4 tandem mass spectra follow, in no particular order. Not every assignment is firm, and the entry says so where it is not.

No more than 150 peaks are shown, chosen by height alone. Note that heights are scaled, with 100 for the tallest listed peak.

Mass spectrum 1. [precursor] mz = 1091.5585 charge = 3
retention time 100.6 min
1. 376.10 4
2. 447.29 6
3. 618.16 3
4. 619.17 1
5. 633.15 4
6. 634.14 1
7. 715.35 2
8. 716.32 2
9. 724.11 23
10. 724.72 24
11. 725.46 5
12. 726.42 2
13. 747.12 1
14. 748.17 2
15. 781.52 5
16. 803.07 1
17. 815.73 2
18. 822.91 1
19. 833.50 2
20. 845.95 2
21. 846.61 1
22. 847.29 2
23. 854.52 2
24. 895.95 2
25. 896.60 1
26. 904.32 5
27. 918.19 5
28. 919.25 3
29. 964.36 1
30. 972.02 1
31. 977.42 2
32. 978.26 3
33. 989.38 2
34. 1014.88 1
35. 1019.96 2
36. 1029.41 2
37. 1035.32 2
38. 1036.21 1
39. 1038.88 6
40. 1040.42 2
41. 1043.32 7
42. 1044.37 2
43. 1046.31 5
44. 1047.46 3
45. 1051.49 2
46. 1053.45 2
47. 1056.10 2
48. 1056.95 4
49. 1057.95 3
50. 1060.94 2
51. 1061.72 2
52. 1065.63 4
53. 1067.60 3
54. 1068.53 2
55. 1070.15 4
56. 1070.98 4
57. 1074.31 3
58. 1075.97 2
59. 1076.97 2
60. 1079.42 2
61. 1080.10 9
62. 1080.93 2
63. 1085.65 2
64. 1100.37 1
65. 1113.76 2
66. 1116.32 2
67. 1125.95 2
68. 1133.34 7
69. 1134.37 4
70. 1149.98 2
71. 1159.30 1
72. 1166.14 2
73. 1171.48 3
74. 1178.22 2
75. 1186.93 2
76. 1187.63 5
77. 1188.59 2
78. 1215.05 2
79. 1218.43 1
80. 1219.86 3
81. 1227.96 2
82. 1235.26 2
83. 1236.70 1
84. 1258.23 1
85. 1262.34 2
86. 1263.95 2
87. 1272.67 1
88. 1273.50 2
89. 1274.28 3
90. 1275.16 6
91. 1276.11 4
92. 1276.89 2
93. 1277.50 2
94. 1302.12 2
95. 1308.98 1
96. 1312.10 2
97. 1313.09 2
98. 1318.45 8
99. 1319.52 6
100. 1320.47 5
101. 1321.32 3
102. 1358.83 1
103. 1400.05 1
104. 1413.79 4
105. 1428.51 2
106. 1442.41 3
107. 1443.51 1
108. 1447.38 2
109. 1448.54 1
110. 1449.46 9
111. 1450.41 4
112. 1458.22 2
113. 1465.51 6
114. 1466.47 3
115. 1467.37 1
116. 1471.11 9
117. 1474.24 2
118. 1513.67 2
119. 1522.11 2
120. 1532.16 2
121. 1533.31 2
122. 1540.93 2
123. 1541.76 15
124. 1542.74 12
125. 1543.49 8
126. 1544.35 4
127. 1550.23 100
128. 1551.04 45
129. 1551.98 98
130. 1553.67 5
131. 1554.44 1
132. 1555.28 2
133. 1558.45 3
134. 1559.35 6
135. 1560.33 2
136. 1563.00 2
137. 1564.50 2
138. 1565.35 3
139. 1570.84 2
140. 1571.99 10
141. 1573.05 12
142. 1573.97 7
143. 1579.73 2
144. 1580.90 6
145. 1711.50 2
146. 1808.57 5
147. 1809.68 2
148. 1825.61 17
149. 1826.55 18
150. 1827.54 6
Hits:
  [TMT6plex]-SGP[Oxidation]FGQIFRPDNFVFGQSGAGNNWAK[TMT6plex] (prob. 0.40)
  [TMT6plex]-SGPFGQIFRP[Oxidation]DNFVFGQSGAGNNWAK[TMT6plex] (prob. 0.25)
  something else (prob. 0.35)
Positional isomers that this scan does not fully resolve.
Peak annotations for the first candidate: y1 376.10, y2 447.29, y3 633.15, b11²⁺ 724.72, y6 918.19, y6 isotope 919.25, y8 1046.31, y8 isotope 1047.46, b8 1079.42, y11 1318.45, y11 isotope 1319.52, b25²⁺ 1449.46, y12 1465.51, y12 isotope 1466.47, y13 1564.50, y13 isotope 1565.35, y15 1825.61, y15 isotope 1826.55

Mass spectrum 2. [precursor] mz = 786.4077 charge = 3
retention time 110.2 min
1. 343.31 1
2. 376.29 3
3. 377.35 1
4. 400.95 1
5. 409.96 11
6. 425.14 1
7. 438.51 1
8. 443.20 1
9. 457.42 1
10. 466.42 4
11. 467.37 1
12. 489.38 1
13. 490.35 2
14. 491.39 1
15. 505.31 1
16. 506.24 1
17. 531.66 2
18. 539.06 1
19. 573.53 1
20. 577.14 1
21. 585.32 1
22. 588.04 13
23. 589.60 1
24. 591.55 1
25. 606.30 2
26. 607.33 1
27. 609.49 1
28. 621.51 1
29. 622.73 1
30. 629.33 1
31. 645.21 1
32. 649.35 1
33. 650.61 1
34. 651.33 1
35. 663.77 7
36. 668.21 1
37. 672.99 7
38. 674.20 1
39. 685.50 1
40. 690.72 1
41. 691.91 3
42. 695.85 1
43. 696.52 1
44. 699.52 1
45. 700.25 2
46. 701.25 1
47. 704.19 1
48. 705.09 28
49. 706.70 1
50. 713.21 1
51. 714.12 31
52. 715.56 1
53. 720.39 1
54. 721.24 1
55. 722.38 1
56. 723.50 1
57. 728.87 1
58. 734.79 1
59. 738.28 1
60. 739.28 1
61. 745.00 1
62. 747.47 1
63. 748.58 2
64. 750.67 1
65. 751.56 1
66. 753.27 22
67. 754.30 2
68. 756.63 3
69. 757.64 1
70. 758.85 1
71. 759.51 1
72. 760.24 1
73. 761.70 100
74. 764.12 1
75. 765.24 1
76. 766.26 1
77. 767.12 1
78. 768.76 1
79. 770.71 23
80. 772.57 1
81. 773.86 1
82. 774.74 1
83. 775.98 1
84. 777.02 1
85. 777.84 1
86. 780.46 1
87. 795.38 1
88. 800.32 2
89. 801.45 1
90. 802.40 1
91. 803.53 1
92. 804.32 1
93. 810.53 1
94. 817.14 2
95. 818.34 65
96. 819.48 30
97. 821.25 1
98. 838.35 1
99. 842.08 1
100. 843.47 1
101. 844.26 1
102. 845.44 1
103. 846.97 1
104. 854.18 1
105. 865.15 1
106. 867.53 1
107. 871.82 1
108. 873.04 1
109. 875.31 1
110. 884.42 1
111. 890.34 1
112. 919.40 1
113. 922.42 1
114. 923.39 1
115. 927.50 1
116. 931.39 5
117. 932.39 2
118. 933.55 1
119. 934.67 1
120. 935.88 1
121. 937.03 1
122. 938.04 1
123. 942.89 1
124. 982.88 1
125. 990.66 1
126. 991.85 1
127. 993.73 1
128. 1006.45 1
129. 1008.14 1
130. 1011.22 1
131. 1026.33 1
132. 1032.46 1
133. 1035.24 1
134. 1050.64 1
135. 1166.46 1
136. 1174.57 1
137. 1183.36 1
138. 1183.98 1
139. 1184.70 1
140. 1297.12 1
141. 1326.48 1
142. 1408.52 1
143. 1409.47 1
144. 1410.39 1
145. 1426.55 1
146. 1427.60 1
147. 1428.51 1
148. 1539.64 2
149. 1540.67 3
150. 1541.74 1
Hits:
  [TMT6plex]-LFTFHADIC[Trioxidation]TLPDTEK[TMT6plex] (prob. 0.85)
  something else (prob. 0.15)
Mass error: -0.6 ppm | Intensity explained: 53% | Cleavages seen: 6 of 15 | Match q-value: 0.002 | Protein match: Albumin (ALB, P02769) | Species: Bos taurus | Residues whose order the peaks leave open: L1-D7, P12-E15
Peak annotations: y1 376.29, y1 isotope 377.35, y5²⁺ 409.96, y6²⁺ 466.42, b7²⁺ 531.66, b8²⁺ 588.04, b9²⁺ 663.77, b10-H2O²⁺ 705.09, b10²⁺ 714.12, b11²⁺ 770.71, y5 818.34, y5 isotope 819.48, y6 931.39, y6 isotope 932.39, b11 1539.64

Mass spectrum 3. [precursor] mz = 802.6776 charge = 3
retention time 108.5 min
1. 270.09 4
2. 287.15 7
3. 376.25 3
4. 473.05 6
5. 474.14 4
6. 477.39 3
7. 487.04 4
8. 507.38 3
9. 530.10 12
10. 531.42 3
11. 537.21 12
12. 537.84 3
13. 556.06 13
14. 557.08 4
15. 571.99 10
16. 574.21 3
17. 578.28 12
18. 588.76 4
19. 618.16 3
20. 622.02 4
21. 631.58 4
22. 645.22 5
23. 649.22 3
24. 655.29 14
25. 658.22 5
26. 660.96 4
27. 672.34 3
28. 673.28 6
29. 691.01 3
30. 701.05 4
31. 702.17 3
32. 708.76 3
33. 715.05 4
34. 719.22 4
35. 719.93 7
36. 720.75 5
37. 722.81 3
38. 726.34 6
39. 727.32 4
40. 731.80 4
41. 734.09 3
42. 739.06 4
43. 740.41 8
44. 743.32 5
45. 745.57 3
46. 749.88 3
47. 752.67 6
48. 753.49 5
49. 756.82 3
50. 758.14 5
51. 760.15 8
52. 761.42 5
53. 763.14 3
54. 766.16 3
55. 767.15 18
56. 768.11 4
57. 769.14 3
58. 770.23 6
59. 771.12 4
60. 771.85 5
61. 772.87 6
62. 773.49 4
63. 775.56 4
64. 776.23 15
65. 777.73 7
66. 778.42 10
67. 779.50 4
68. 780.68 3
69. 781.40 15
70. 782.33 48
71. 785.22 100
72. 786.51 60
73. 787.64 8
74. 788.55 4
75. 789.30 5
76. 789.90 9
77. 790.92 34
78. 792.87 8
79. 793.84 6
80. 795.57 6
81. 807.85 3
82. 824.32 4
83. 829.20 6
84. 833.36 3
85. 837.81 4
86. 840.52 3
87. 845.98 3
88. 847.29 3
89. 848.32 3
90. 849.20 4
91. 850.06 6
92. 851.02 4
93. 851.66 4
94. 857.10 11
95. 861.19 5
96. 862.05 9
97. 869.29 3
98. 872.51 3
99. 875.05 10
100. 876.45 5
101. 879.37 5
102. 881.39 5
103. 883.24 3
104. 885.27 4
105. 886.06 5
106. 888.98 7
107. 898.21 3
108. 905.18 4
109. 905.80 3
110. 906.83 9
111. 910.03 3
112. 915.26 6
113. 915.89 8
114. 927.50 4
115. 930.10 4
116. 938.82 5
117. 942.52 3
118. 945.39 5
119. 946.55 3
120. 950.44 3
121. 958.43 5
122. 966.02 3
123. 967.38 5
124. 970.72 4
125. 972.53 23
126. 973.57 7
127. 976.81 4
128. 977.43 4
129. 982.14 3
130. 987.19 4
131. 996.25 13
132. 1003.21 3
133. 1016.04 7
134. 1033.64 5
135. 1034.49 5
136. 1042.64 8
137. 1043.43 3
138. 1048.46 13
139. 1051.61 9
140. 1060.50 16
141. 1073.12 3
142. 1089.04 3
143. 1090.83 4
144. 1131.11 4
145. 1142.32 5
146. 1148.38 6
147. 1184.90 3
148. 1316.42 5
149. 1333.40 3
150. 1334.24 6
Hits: unidentified

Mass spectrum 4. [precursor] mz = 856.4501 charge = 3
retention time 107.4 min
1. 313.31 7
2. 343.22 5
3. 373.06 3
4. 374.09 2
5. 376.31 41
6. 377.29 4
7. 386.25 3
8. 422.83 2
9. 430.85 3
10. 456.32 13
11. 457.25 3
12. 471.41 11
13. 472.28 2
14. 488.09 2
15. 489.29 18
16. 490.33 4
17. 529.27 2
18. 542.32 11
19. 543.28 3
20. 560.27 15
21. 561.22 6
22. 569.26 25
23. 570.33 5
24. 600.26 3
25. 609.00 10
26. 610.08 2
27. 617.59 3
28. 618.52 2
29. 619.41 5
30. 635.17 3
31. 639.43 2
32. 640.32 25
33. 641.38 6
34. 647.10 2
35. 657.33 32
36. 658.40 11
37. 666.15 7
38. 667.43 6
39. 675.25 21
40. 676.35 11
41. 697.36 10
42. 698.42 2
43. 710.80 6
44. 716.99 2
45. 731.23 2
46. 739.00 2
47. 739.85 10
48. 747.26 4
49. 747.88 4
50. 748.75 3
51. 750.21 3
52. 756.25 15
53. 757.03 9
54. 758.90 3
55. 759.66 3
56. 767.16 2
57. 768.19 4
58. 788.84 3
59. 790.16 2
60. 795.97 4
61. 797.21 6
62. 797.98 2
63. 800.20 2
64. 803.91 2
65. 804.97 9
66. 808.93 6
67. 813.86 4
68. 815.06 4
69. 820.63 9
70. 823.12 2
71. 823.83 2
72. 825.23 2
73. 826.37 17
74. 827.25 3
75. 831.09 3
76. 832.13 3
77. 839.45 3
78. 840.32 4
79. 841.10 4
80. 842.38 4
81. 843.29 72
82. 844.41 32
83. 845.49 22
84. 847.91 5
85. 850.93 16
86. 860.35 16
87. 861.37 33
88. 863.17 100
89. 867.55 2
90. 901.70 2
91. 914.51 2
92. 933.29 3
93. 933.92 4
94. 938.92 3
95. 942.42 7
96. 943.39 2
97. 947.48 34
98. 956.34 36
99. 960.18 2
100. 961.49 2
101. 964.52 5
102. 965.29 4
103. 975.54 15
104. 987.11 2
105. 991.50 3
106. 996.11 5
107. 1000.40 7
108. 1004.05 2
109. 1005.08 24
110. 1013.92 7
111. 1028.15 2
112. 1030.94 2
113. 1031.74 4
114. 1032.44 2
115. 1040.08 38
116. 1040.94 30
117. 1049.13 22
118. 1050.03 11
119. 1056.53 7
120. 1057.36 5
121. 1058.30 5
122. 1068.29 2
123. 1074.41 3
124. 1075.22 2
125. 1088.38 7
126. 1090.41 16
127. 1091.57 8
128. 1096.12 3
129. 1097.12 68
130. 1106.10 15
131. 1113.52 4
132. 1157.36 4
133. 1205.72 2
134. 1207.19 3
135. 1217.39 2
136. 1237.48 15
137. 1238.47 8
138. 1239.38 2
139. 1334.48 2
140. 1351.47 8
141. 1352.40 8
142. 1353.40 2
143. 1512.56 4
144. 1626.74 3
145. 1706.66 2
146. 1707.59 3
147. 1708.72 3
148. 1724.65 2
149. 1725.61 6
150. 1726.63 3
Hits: none found

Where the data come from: Source organism: Mus musculus. Proteolysis: trypsin. Peptides were fragmented with CID. The fragment scans are low resolution (about ±0.5 m/z).